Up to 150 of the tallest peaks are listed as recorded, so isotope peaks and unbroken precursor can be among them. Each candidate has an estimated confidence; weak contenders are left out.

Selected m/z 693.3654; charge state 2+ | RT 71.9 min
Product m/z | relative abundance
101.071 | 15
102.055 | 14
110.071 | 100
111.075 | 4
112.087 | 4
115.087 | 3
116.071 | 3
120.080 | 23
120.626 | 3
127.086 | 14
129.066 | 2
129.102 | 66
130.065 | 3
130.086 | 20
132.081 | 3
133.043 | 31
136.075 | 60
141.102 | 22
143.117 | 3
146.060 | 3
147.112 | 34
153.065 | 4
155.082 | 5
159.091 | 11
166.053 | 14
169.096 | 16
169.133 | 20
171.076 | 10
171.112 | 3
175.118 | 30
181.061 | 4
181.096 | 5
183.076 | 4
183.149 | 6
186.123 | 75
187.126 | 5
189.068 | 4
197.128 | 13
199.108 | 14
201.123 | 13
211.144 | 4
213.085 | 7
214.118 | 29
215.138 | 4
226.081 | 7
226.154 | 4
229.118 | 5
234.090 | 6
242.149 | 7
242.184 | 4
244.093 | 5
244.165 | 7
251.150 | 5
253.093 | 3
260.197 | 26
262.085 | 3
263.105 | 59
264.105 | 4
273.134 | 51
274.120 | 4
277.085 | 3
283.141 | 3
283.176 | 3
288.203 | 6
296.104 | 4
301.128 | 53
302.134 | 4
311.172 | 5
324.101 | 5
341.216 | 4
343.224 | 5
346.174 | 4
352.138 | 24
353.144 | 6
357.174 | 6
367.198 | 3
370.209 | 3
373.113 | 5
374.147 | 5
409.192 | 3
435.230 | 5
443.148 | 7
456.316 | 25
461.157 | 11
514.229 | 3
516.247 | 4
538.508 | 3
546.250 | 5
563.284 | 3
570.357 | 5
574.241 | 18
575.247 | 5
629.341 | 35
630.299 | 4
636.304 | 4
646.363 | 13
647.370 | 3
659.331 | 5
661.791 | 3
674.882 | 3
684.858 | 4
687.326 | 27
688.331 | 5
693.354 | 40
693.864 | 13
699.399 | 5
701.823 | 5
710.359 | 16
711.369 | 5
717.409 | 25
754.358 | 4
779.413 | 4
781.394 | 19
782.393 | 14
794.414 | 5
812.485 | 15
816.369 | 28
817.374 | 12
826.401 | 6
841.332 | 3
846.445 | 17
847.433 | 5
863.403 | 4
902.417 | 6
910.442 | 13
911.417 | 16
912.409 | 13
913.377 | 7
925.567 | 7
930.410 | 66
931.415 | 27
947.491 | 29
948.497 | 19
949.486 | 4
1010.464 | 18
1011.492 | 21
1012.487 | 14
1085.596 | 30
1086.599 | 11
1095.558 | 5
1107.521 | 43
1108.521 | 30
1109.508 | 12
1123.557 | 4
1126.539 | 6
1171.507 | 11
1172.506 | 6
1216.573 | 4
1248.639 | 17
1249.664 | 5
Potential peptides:
1. HYC[+57.0215]IIENPVLK	0.99
Modified residues: carbamidomethylation on C3
Molecular formula: C63H100N16O17S
Calculated monoisotopic mass: 1384.7173 Da
Precursor error: -0.8 ppm
Explained intensity: 42%
Bond coverage: 8 of 10
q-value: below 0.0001
Protein match: Major vault protein (MEDL_1285, A0A8S3PSE1)
Residues the ladder does not order: H1-Y2, P8-V9
Ions assigned:
- Imm-E, 102.055
- Imm-H, 110.071
- Imm-H+i, 111.075
- y1-18, 129.102
- y1-17, 130.086
- Imm-C(cam), 133.043
- Imm-Y, 136.075
- y1, 147.112
- y2-18, 242.184
- y2, 260.197
- a2, 273.134
- b2, 301.128
- b2+i, 302.134
- int(NPV), 311.172
- int(IEN), 357.174
- b3-18, 443.148
- y4, 456.316
- b3, 461.157
- int(C[+57.0215]IIE), 516.247
- a4, 546.250
- y5, 570.357
- b4, 574.241
- b4+i, 575.247
- a5, 659.331
- b5, 687.326
- b5+i, 688.331
- y6, 699.399
- y7, 812.485
- b6, 816.369
- b6+i, 817.374
- a7, 902.417
- b7-17, 913.377
- y8, 925.567
- b7, 930.410
- b7+i, 931.415
- y9, 1085.596
- y9+i, 1086.599
- b9-17, 1109.508
- b9, 1126.539

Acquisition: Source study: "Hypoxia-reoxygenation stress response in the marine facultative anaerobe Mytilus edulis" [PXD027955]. Derived from Mytilus edulis. Recorded for this sample: material: digestive gland mitochondria; extract: phosphoprotein enrichment; treatment: normoxic control. Protein digestion was performed with trypsin. Instrument: Q Exactive.